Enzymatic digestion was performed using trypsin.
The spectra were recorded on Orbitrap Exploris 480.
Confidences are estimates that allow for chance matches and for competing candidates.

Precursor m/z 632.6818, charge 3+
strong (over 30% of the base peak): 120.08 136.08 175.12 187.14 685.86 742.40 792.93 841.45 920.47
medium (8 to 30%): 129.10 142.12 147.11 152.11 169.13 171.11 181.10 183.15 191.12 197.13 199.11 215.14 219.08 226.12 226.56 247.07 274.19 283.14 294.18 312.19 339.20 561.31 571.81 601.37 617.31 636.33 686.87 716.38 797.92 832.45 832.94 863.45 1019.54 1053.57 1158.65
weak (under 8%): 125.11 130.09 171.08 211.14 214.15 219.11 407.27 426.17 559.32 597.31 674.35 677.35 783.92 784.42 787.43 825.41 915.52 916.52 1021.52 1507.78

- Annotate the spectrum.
  175.12 y1
597.31 y5
571.81 y9^2+
636.33 y10^2+
685.86 y11^2+
742.40 y12^2+
792.93 y13^2+
841.45 y14^2+
561.31 y14^3+
215.14 b2
312.19 b3
677.35 y11-NH3^2+
783.92 y13-H2O^2+
784.42 y13-NH3^2+
832.45 y14-H2O^2+
832.94 y14-NH3^2+
197.13 b2-H2O
294.18 b3-H2O
187.14 a2
171.11 int GI
181.10 int TP-H2O
199.11 int TP
120.08 imm(F)

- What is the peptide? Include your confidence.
  LTPTLVEIFREHGIDR
Certainty: very high